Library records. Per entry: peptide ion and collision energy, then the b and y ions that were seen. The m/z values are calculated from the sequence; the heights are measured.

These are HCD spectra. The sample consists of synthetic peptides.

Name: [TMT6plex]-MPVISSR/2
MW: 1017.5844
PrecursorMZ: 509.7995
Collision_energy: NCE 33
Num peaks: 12
175.119 61 y1
262.151 4 y2
329.698 4 y6^2+
349.183 5 y3
361.211 86 b1
458.263 4 b2
557.332 34 b3
561.336 3 y5
658.388 100 y6
670.416 28 b4
757.448 13 b5
844.480 17 b6

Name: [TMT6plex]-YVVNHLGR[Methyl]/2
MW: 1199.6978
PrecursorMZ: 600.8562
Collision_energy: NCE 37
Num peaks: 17
189.135 100 y1
246.156 10 y2
359.240 7 y3
393.234 42 b1
421.740 70 b5^2+
478.282 11 b6^2+
492.302 31 b2
496.299 10 y4
506.793 14 b7^2+
591.370 32 b3
610.342 15 y5
705.413 99 b4
709.410 24 y6
808.479 27 y7
842.472 34 b5
955.556 10 b6
1012.578 16 b7

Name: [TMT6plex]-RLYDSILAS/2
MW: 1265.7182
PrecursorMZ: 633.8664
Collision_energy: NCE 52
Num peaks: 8
386.271 16 b1
389.226 100 b4^2+
432.742 13 b5^2+
489.285 2 b6^2+
499.355 3 b2
662.419 7 b3
777.446 33 b4
864.478 6 b5

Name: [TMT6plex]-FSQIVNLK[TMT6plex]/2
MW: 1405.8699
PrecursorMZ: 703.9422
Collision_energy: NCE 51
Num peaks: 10
376.276 32 y1
377.239 69 b1
464.271 74 b2
489.360 14 y2
592.329 100 b3
603.403 10 y3
702.471 4 y4
705.413 19 b4
804.482 5 b5
918.525 2 b6

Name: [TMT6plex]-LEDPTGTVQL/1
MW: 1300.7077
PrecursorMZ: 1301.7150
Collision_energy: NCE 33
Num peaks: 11
260.160 1 y2
343.254 11 b1
472.297 16 b2
587.324 100 b3
684.377 2 b4
715.398 4 y7
785.424 5 b5
842.446 4 b6
943.493 7 b7
1042.562 3 b8
1170.620 1 b9